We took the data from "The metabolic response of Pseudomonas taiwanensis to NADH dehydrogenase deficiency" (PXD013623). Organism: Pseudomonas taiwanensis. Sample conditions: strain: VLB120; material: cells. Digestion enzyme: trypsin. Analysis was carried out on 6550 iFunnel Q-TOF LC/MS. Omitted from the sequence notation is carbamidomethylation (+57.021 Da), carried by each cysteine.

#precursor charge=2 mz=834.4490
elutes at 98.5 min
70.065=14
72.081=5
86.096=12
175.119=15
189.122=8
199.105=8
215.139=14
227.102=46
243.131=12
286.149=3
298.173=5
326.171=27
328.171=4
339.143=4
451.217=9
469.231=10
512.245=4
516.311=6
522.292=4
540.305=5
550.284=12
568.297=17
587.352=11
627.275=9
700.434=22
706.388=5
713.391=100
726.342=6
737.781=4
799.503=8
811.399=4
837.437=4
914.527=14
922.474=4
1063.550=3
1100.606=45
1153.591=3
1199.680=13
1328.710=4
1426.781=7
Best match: ELPEVWDVLAEVIR (99%)
Molecular formula: C77H122N18O23; Theoretical neutral mass: 1666.8930 Da; Matched intensity: 88%; Backbone bonds with an ion: 10 of 13; Stretches of unproven order: E1-L2, E11-I13
Assigned peaks:
y(12)^2 713.39
internal-PE 227.10
y(9) 1100.61
internal-PEV 326.17
y(6) 700.43
b(5) 568.30
y(1) 175.12
y(8) 914.53
a(2) 215.14
P immonium 70.07
y(10) 1199.68
b(2) 243.13
L/I immonium 86.10
b(5)-H2O 550.28
y(5) 587.35
b(4) 469.23
b(4)-H2O 451.22
internal-PEVWD 627.28
y(7) 799.50
internal-PE-CO 199.11
y(4) 516.31
internal-PEVWDV 726.34
V immonium 72.08
a(5) 540.31
y(11) 1328.71
b(9)-H2O 1063.55